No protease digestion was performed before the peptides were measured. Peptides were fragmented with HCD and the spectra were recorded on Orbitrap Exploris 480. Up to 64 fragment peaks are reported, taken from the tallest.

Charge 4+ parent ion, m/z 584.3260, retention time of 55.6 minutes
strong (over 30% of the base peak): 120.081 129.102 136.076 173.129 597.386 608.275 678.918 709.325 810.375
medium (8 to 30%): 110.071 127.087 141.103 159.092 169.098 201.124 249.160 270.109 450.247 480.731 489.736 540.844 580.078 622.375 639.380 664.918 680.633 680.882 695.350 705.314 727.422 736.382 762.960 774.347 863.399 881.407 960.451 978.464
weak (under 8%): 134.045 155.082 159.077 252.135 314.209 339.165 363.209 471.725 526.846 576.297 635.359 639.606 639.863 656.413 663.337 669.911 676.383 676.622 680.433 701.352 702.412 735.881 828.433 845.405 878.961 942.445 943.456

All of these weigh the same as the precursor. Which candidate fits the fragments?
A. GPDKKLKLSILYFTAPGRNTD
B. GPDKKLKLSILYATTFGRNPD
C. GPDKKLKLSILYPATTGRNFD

It's C: GPDKKLKLSILYPATTGRNFD. Matched fragment ions of the b and y series: 10 for A, 10 for B and 14 for C.

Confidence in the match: almost certain, 99%
Fragment annotation:
immonium F: 120.081
a2+: 127.087
y1+: 134.045
immonium Y: 136.076
int(PA-CO): 141.103
b2+: 155.082
int(TG): 159.077
int(PA): 169.098
int(LS-CO): 173.129
int(LS): 201.124
b3+: 270.109
int(LSI): 314.209
y9-H2O++: 480.731
y9++: 489.736
b10++: 540.844
prec-NH3++++: 580.078
b11++: 597.386
y5+: 608.275
b6+: 639.380
b12-H2O++: 669.911
b12++: 678.918
y6+: 709.325
b14++: 762.960
y7+: 810.375
y8-H2O+: 863.399
y8+: 881.407
y9-H2O+: 960.451
y9+: 978.464